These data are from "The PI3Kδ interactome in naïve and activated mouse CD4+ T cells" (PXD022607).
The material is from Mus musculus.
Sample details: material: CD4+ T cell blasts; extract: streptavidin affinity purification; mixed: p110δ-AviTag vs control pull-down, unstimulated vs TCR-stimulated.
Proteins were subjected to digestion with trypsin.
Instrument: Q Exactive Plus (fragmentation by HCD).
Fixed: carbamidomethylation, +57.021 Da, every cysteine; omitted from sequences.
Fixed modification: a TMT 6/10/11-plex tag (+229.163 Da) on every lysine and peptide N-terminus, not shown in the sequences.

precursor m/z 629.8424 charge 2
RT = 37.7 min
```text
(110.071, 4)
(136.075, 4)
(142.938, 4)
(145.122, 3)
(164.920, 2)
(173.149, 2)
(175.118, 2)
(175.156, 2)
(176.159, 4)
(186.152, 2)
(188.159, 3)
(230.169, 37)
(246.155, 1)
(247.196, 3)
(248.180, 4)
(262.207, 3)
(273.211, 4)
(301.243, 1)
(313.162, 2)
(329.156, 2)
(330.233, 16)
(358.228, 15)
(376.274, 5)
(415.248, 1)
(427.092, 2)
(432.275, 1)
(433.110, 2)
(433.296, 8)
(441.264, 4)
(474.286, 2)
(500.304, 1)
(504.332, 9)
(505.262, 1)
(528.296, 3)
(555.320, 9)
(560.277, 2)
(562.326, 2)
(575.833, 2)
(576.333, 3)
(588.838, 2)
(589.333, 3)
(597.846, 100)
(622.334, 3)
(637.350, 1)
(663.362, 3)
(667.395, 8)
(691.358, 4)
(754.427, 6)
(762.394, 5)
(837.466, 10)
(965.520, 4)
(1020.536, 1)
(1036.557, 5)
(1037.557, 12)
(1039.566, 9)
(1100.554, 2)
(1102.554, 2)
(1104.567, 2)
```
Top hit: QM[+15.9949]SYAGK 99%
PTMs: oxidation on M2
Molecular formula: C49[13C]8H93N11[15N]2O16S
Monoisotopic mass: 1257.6793 Da
Mass error: -7.2 ppm
Bond coverage: 6 of 6
Protein's organism: Mus musculus
Order not fixed by the main ion series: none
Peak identities: 136.08 is imm. Y, 230.17 is tag ion, 330.23 is a1, 358.23 is b1, 376.27 is y1, 433.30 is y2, 441.26 is b2-CH4SO, 504.33 is y3, 505.26 is b2, 528.30 is b3-CH4SO, 597.85 is precursor-CH4SO 2+, 667.40 is y4, 691.36 is b4-CH4SO, 754.43 is y5, 762.39 is b5-CH4SO, 837.47 is y6-CH4SO